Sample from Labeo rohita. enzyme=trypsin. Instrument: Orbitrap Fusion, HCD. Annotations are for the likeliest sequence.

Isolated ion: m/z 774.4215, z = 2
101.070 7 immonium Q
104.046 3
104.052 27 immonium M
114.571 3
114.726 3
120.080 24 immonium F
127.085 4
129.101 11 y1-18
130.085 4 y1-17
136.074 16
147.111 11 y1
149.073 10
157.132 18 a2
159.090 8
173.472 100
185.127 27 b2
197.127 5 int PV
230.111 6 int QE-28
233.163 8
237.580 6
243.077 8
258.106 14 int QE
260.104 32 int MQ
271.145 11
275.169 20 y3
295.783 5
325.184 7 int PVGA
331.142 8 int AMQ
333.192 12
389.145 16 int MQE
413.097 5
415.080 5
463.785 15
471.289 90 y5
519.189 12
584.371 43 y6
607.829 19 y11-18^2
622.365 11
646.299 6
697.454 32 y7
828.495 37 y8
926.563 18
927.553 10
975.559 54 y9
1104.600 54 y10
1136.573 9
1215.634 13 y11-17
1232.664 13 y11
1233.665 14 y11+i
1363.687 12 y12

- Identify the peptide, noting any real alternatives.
  1) LAMQEFMILPVGAK - 99%

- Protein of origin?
  Beta-enolase (ROHU_031881, A0A498LJB6), residues 260 to 273 (not unique: other genes encoding it, 1).